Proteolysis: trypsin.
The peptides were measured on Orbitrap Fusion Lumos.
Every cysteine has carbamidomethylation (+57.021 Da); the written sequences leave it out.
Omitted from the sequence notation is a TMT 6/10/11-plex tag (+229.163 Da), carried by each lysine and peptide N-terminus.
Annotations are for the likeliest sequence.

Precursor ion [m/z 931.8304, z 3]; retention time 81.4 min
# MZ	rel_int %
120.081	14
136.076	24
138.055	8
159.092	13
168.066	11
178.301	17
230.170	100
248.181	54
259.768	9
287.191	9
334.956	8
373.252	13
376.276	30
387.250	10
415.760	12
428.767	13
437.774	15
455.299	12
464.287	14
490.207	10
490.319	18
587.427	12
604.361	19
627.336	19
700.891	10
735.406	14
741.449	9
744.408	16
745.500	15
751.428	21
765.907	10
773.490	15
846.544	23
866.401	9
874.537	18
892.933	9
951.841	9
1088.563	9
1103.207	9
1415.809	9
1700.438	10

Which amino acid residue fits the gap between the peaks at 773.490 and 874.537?
Taking the difference yields 101.047, in agreement with threonine (T), residue mass 101.048.

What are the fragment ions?
230.170	intact tag
376.276	y1
136.076	imm. Y
846.544	a4
751.428	y4
604.361	y3
874.537	b4
490.319	y2
744.408	b11^2+
745.500	a3
773.490	b3
437.774	b4^2+
735.406	b11-H2O^2+
120.081	imm. F
428.767	b4-H2O^2+
587.427	b1
700.891	b10^2+
387.250	b3^2+
1088.563	y7

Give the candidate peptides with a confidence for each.
KGETPPSGTSSAFSSYFNNK [99%]

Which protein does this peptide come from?
Disabled homolog 2 (Dab2, P98078), residues 668 to 687.